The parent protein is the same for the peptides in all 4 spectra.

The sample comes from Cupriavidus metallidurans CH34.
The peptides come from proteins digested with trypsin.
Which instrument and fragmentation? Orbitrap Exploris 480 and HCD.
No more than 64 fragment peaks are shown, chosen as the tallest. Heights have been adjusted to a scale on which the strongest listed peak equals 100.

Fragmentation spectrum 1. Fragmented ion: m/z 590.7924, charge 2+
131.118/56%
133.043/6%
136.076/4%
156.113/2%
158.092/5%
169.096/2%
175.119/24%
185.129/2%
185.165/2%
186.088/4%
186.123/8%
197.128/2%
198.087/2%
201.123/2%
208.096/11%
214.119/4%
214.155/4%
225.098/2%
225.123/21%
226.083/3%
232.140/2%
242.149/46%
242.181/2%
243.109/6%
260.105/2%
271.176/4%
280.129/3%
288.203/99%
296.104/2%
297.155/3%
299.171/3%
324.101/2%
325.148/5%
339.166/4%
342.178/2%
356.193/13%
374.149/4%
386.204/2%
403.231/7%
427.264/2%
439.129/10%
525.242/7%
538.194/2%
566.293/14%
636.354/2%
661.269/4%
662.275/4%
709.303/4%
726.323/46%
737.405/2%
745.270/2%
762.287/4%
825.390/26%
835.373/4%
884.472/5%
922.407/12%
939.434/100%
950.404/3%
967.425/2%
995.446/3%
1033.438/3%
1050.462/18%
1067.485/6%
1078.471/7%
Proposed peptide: LQNVC[Carbamidomethyl]YDIR 99%
Labelled peaks: 939.434 y7, 288.203 y2, 726.323 y5, 242.149 b2, 825.390 y6, 175.119 y1, 225.123 b2-NH3, 1050.462 y8-NH3, 566.293 y4, 356.193 b3, 922.407 y7-NH3, 439.129 int. C[Carbamidomethyl]YD, 186.123 int. NV-CO, 403.231 y3, 525.242 y8-H2O++, 133.043 imm(C(cam)), 1067.485 y8, 243.109 int. QN, 158.092 y1-NH3, 136.076 imm(Y), 709.303 y5-NH3, 271.176 y2-NH3, 339.166 b3-NH3, 374.149 int. NVC[Carbamidomethyl], 214.155 a2, 214.119 int. NV, 342.178 int. QNV, 386.204 y3-NH3, 260.105 int. VC[Carbamidomethyl], 324.101 int. C[Carbamidomethyl]Y, 538.194 int. VC[Carbamidomethyl]YD, 296.104 int. C[Carbamidomethyl]Y-CO

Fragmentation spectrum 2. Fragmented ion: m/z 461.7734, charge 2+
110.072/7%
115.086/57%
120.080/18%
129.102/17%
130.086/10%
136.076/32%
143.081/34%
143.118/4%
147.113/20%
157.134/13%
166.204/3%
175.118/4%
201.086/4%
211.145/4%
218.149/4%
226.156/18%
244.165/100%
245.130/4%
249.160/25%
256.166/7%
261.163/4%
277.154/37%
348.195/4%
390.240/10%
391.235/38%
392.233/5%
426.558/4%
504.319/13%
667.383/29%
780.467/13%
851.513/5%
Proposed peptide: AALYLFPK 99%
Labelled peaks: 244.165 y2, 115.086 a2, 391.235 y3, 277.154 int. LY, 143.081 b2, 136.076 imm(Y), 667.383 y5, 249.160 int. LY-CO, 147.113 y1, 226.156 y2-H2O, 120.080 imm(F), 129.102 y1-H2O, 504.319 y4, 780.467 y6, 130.086 y1-NH3, 390.240 int. LYL, 256.166 b3, 348.195 int. ALY, 245.130 int. FP

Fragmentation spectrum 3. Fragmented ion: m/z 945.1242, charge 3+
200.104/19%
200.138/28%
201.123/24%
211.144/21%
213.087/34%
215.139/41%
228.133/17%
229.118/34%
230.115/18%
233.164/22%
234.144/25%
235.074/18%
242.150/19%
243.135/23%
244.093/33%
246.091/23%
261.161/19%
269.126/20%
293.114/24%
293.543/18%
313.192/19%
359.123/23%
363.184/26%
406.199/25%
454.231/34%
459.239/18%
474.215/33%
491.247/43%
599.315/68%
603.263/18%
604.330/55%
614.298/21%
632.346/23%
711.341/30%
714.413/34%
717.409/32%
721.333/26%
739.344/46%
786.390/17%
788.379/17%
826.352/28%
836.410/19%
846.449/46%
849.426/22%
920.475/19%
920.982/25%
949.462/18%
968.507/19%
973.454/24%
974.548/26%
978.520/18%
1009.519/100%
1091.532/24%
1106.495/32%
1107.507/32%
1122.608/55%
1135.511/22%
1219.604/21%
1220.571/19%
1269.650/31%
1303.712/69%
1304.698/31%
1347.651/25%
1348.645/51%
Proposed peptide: LDLSM[Oxidation]YPIQDDQEFIYELLQESK 99%
Labelled peaks: 1009.519 y8, 604.330 y5, 1122.608 y9, 739.344 b6, 846.449 y7, 491.247 y4, 454.231 int. PIQD, 229.118 b2, 474.215 y4-NH3, 717.409 y6, 1269.650 y10, 711.341 a6, 721.333 b6-H2O, 363.184 y3, 234.144 y2, 406.199 int. IYE, 201.123 a2, 949.462 b8

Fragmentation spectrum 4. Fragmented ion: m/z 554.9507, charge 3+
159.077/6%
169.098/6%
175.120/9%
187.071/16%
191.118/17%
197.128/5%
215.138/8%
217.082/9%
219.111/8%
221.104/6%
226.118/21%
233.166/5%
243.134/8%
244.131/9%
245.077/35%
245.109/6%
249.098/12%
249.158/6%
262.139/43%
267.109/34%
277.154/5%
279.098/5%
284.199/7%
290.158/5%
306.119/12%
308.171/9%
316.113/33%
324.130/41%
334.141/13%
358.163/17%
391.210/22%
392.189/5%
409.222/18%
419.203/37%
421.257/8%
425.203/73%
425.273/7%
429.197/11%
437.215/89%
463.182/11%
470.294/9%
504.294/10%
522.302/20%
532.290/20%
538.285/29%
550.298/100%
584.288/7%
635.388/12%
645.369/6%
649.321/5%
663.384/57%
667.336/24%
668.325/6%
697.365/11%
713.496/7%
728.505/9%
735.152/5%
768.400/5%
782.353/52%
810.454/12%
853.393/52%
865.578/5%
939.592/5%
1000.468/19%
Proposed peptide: EHGLIIFADEIYDK 99%
Labelled peaks: 550.298 b5, 437.215 b4, 425.203 y3, 663.384 b6, 853.393 y7, 782.353 y6, 262.139 y2, 324.130 b3, 419.203 b4-H2O, 245.077 int. DE, 267.109 b2, 316.113 int. ADE, 538.285 y4, 667.336 y5, 522.302 a5, 532.290 b5-H2O, 1000.468 y8, 409.222 a4, 358.163 int. DEI, 187.071 int. AD, 334.141 int. FAD, 249.098 b2-H2O, 306.119 b3-H2O, 635.388 a6, 810.454 b7, 463.182 int. FADE, 429.197 int. ADEI, 217.082 int. DE-CO, 244.131 y2-H2O, 308.171 int. HGL, 215.138 int. EI-CO, 219.111 b4++, 243.134 int. EI, 421.257 int. HGLI, 284.199 int. GLI, 159.077 int. AD-CO, 245.109 y2-NH3, 249.158 int. IY-CO, 645.369 b6-H2O, 279.098 int. YD, 277.154 int. IY, 649.321 y5-H2O

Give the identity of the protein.
alanine transaminase (aatA, Q1LLY0).

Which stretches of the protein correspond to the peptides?
LQNVCYDIR (54-62), EHGLIIFADEIYDK (243-256), AALYLFPK (374-381), LDLSMYPIQDDQEFIYELLQESK (382-404).

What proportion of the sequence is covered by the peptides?
54 out of 453 residues (12%).